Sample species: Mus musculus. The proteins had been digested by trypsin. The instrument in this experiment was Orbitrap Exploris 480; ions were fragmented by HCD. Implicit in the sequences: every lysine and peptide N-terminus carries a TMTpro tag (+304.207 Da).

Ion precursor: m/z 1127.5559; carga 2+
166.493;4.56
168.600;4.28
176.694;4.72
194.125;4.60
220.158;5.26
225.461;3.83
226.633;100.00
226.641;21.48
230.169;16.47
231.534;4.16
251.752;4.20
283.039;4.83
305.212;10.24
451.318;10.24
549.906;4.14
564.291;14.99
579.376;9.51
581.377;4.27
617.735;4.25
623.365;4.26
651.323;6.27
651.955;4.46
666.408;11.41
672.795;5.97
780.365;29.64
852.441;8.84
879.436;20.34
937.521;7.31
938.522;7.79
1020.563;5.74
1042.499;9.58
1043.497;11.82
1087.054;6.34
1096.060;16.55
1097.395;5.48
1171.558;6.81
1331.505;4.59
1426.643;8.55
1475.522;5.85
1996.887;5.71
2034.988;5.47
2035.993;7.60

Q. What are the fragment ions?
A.
- 451.318: y1
- 579.376: y2
- 666.408: y3
- 937.521: y6
- 564.291: b3
- 651.323: b4
- 780.365: b5
- 879.436: b6
- 1042.499: b7
- 1020.563: y7-CH4SO
- 305.212: whole tag
- 938.522: y6 isotope
- 1043.497: b7 isotope

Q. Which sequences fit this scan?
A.
#1 SGDSEVYQM[Oxidation]GDVSQK (confidence 99%)

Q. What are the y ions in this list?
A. y1, y2, y3 and y6.